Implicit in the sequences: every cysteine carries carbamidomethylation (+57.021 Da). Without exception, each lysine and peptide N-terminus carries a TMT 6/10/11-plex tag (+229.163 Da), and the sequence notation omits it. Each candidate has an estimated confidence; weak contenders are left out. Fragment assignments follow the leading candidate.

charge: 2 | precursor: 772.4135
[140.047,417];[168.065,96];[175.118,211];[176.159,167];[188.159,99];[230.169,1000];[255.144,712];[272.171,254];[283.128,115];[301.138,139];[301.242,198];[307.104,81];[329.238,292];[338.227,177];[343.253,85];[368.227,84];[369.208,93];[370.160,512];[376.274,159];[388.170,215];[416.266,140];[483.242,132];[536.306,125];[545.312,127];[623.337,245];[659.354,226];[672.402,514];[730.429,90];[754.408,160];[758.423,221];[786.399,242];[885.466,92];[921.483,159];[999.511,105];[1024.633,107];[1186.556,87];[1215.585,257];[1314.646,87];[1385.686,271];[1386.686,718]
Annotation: 376.274 y1; 536.306 y2; 623.337 y3; 786.399 y4; 885.466 y5; 999.511 y6; 1215.585 y8; 329.238 b1; 416.266 b2; 545.312 b3; 659.354 b4; 758.423 b5; 921.483 b6; 301.242 a1; 730.429 a5; 230.169 whole tag
Leading candidate: VSENVYSCK
P(correct): 99%
Precursor error: +0.4 ppm
Explained intensity: 40%
Bonds covered: 8 of 8
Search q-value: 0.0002
Observed mass: 1542.812 Da

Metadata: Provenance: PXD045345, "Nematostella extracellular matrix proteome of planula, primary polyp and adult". This sample is of Nematostella vectensis origin. Experimental condition: material: decellularized mesoglea (extracellular matrix). Enzymatic digestion was performed using trypsin. Instrument used: Q Exactive.